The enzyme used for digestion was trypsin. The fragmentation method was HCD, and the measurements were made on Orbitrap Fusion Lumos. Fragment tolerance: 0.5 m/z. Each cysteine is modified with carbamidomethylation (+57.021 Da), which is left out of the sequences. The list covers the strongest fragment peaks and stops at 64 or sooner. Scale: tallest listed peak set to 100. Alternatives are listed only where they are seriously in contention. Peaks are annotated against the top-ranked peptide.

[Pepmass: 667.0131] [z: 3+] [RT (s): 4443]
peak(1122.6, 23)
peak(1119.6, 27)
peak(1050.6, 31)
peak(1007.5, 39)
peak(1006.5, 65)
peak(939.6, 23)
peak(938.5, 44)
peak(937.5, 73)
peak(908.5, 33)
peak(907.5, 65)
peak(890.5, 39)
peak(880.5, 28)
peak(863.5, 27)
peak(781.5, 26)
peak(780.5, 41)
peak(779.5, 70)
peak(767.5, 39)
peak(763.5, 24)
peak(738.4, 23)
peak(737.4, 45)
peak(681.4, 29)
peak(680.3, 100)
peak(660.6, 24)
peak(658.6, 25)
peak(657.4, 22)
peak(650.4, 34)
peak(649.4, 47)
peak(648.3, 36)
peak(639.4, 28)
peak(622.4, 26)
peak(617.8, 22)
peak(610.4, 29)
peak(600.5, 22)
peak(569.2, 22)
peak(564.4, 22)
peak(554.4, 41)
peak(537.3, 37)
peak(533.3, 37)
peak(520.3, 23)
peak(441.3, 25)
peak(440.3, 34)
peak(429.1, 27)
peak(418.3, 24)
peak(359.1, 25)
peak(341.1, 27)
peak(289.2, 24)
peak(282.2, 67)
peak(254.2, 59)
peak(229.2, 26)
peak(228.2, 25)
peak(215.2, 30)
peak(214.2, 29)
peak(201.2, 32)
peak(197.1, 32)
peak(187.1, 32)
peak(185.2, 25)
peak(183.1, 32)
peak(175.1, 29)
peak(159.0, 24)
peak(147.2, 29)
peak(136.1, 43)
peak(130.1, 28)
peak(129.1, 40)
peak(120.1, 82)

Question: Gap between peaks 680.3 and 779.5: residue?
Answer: The difference is 99.2, which corresponds to valine (V), residue mass 99.1.

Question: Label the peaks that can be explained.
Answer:
120.1: Imm-F
175.1: y1
197.1: b2-NH3
214.2: b2
289.2: y2
418.3: y3
533.3: y4
660.6: b12 2+
680.3: y5
681.4: y5 isotope
767.5: b7
779.5: y6
780.5: y6 isotope
863.5: b8-NH3
880.5: b8
907.5: y7
908.5: y7 isotope
1006.5: y8
1007.5: y8 isotope
1119.6: y9

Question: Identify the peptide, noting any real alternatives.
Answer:
* VNPLDNNLLVQVFDENR (0.99)

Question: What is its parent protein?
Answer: E3 ubiquitin-protein ligase (A0A913Y6Y3), residues 85 to 101.

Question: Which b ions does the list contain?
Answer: b2, b7, b8 and b12.

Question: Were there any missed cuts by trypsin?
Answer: No missed cleavages.